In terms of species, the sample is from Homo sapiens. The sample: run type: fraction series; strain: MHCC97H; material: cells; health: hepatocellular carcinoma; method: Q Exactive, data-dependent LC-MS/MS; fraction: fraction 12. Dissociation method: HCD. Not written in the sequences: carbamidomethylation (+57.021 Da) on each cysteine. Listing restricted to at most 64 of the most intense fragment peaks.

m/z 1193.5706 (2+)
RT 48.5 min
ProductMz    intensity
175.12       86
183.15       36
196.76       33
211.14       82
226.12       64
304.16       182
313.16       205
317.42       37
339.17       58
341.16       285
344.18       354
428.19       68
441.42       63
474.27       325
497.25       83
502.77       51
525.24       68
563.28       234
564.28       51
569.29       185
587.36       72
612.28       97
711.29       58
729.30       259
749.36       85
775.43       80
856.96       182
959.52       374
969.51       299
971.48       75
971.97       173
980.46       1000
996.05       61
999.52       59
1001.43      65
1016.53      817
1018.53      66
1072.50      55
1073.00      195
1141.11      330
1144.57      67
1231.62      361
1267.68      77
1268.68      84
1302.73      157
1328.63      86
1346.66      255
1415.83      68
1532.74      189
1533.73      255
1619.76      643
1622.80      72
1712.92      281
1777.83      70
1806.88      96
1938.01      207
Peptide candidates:
1) Q(deam)LPSPGWSWDSQGPSSTLGLER: 0.95
Error: +1.2 ppm | Share of listed intensity explained: 61% | Measured neutral mass: 2385.127 Da | Order not fixed by the main ion series: Q1-L2, P3-S4, P5-W7, S11-Q12, P14-S15, S16-T17, G19-L20
Peak identities:
- y1, 175.12
- y2, 304.16
- y4, 474.27
- y5, 587.36
- y7, 775.43
- y9, 959.52
- y10, 1016.53
- y12, 1231.62
- y13, 1346.66
- y14, 1532.74
- y15, 1619.76
- y18(2+), 980.46
- y20(2+), 1072.50
- y10-NH3, 999.52
- y13-H2O, 1328.63
- y18-NH3(2+), 971.97
- b6-H2O, 563.28
- b6-NH3, 564.28
- b7-H2O, 749.36
- LP-CO internal, 183.15
- LP internal, 211.14
- PSPG internal, 339.17
- PGW internal, 341.16
- SPGW internal, 428.19
- PSPGW internal, 525.24
- PSPGWS internal, 612.28
- PGWSWD internal, 729.30